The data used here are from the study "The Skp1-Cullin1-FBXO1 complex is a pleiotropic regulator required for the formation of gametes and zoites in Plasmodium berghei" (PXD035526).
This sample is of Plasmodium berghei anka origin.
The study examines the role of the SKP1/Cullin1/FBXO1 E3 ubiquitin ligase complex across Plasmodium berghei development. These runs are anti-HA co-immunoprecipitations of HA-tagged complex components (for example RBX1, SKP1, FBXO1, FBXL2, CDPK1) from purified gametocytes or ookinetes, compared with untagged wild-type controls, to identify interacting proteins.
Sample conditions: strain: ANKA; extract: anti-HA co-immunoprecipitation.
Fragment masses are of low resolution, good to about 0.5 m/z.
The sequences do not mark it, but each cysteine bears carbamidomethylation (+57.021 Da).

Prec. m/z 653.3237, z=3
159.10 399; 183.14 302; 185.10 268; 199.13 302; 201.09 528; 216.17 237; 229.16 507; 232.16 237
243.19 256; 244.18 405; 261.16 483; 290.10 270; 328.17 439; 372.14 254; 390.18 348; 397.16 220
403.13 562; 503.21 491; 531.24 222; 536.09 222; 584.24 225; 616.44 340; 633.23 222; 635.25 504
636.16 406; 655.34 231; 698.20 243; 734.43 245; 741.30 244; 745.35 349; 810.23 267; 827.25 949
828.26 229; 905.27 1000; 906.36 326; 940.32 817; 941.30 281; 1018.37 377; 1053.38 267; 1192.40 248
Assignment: KYEYNELICEIIENK (very strong, 99%)
Calculated mass: 1956.9503 Da; Share of listed intensity explained: 53%; Cleavages seen: 10 of 14
Peak identities:
243.19 y2-H2O or y4-H2O²⁺
261.16 y2
372.14 y3-H2O
390.18 y3
403.13 b3-H2O
503.21 y4
584.24 b4
616.44 y5
698.20 b5
745.35 y6
810.23 b6-NH3
827.25 b6
828.26 b6 isotope
905.27 y7
940.32 b7
941.30 b7 isotope
1018.37 y8
1053.38 b8